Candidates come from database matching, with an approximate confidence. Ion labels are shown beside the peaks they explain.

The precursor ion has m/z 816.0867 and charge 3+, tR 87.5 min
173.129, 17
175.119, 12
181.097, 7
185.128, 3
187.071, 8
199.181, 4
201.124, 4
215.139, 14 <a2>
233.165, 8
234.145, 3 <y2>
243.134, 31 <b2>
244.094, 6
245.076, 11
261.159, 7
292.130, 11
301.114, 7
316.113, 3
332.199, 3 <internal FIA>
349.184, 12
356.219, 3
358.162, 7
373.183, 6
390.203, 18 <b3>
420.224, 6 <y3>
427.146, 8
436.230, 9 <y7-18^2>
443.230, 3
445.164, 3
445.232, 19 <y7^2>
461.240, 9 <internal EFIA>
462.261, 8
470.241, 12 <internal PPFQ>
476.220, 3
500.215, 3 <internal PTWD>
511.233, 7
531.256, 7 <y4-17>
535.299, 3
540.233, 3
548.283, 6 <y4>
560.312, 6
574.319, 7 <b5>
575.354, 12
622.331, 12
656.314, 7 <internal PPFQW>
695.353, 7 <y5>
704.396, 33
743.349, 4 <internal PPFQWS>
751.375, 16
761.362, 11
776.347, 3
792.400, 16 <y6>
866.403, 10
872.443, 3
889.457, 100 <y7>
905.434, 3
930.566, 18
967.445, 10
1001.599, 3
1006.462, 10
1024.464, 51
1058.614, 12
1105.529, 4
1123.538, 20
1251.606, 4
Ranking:
1. LEFIAVSGPTWDQLPPFQWSK | 90%
Chemical formula: C118H168N26O31 | Precursor mass error: +0.6 ppm | Matched intensity: 41% | Bonds covered: 9 of 20 | Protein: Phospholipase B-like (DPMN_083818, A0A9D4BIT9) | Residues: 491-511 | Protein's organism: Dreissena polymorpha | Residues the ladder does not order: L1-E2, I4-A5, V6-L14, S20-K21
Another precursor seems to contribute: EADELFAAGEYQVGTDESVFNR [z=3] - 175.119: y1; 316.113: b3; 535.299: y4; 622.331: y5; 751.375: y6; 776.347: b7; 866.403: y7; 967.445: y8; 1024.464: y9; 1123.538: y10

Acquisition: Taxon: Dreissena polymorpha. Protein cleavage by trypsin. Instrument used: Q Exactive.